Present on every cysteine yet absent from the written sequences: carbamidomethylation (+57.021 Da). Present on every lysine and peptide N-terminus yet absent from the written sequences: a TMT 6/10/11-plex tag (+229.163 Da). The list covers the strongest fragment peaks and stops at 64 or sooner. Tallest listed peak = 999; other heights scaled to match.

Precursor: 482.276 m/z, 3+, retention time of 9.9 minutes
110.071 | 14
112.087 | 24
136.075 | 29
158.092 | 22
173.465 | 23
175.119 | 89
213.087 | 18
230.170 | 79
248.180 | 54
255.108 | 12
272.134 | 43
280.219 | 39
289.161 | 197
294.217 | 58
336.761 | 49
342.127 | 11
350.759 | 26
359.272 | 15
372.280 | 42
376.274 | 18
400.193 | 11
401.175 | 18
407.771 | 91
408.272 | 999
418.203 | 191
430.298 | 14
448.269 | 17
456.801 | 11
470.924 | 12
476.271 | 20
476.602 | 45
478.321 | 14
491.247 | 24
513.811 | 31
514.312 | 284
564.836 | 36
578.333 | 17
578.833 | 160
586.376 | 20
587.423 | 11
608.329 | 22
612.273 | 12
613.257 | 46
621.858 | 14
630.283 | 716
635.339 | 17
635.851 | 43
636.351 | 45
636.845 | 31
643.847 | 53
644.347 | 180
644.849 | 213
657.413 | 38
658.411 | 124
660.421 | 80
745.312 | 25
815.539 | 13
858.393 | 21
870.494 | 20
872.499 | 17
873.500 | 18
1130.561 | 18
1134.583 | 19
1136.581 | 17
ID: KIDPDENR
Chance of being right: 99%
Mods: only the fixed ones | Chemical formula: C56[13C]8H107N15[15N]2O20 | Calculated monoisotopic mass: 1443.8087 Da | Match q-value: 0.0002 | Protein match: V-type proton ATPase subunit a (CTHT_0006730, G0RYH7) | Residues: 85-92 | Species: Chaetomium thermophilum | Order not shown by the fragments: none
Fragment ions: 175.119 y1; 289.161 y2; 418.203 y3; 630.283 y5; 745.312 y6; 858.393 y7; 587.423 b1; 294.217 b1++; 350.759 b2++; 815.539 b3; 408.272 b3++; 456.801 b4++; 514.312 b5++; 578.833 b6++; 635.851 b7++; 158.092 y1-NH3; 272.134 y2-NH3; 400.193 y3-H2O; 401.175 y3-NH3; 612.273 y5-H2O; 613.257 y5-NH3; 476.271 p-H2O+++; 476.602 p-NH3+++; 213.087 int DP; 342.127 int PDE; 112.087 immonium R-NH3; 230.170 whole tag; 636.351 b7++ 13C

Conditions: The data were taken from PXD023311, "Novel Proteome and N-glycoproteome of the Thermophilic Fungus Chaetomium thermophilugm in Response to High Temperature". This one is from Thermochaetoides thermophila. Experimental condition: strain: CGMCC 3.17990; material: mycelium; medium: CCM medium; time: 3 days growth; temperature: 30, 50 and 55 °C mixed in one TMT set; fraction: 9. Protease for the digest: trypsin. The mass spectrometer used was Q Exactive Plus, with HCD as the fragmentation method.